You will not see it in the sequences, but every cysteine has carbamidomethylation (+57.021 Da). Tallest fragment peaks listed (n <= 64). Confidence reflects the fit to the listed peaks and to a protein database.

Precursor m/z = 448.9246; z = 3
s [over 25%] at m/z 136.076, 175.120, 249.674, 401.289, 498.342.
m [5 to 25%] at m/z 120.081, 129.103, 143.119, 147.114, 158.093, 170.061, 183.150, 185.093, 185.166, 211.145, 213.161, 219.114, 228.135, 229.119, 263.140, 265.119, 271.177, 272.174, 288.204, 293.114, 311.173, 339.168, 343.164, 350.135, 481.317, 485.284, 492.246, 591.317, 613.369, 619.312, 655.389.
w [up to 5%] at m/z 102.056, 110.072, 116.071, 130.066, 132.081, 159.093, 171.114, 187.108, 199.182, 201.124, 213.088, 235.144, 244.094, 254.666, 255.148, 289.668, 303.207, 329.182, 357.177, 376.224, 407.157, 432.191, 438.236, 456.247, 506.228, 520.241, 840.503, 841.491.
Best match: IVYEGGIDPILR
Conf.: near certain, 99%
PTMs: none
Formula: C62H101N15O18
Precursor mass error: +5.2 ppm
Bonds covered: 9 of 11
From protein: Eosinophil peroxidase (EPX, P11678)
Protein positions: 509-520
Protein's organism: Homo sapiens
Precursor neutral mass: 1343.752 Da
Residues the ladder does not order: I1-V2
Fragment assignments:
* 102.056 = imm. E
* 136.076 = imm. Y
* 143.119 = internal-GI-CO
* 158.093 = y1-NH3
* 171.114 = internal-GI
* 175.120 = y1
* 183.150 = internal-PI-CO
* 185.093 = internal-DP-CO
* 185.166 = a2
* 201.124 = internal-ID-CO
* 211.145 = internal-PI
* 213.088 = internal-DP
* 213.161 = b2
* 228.135 = internal-GGI
* 229.119 = internal-ID
* 235.144 = internal-VY-CO
* 244.094 = internal-EGG
* 249.674 = y4^2
* 263.140 = internal-VY
* 265.119 = internal-YE-CO
* 271.177 = y2-NH3
* 288.204 = y2
* 293.114 = internal-YE
* 343.164 = internal-GGID
* 350.135 = internal-YEG
* 357.177 = internal-EGGI
* 376.224 = b3
* 401.289 = y3
* 407.157 = internal-YEGG
* 481.317 = y4-NH3
* 498.342 = y4
* 591.317 = a6
* 613.369 = y5
* 619.312 = b6
* 840.503 = y8

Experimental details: Biological source: Homo sapiens. Sample details: method: Q Exactive, LC-MS/MS. Digest: trypsin. Dissociation method: HCD.